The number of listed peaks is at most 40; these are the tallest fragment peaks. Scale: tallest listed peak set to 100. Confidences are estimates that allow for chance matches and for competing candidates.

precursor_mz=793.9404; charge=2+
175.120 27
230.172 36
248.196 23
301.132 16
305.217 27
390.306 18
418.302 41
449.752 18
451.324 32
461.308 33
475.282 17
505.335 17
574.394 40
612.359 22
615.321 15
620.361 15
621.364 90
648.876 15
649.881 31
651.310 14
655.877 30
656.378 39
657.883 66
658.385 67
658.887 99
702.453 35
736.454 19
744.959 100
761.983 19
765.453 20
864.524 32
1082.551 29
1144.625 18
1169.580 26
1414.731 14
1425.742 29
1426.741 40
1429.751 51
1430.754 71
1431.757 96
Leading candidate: (tmtpro)-LSPYVHYTFR
How sure: 99%
Modifications: a TMTpro tag on the N-terminus | Chemical formula: C70[13C]7H112N16[15N]2O18 | Theoretical neutral mass: 1585.8578 Da | Precursor mass error: +5.3 ppm | Share of listed intensity explained: 19% | Cleavages seen: 5 of 9 | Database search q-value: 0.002 | Protein: Neural cell adhesion molecule L1 (L1cam, P11627) | Protein positions: 678-687
Matched peaks:
b1: 418.302
a3: 574.394
b5: 864.524
y8: 1082.551
cleaved tag: 305.217
y1: 175.120
y9: 1169.580
b4: 765.453
a1: 390.306
b2: 505.335

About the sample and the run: The sample was taken from Mus musculus. Neocortex tissue fractions run on short gels, in-gel trypsin digestion, TMT 18-plex labelling, pooling, basic pH reverse phase fractionation, nano C18 LC-MS/MS (90 min gradient) in data-dependent HCD mode on an Orbitrap. Conditions of this sample: run type: fraction series; material: neocortex; fraction: basic pH fraction 20. Protein digestion was performed with trypsin. Fragment spectra were generated by HCD and measured on Orbitrap Exploris 480.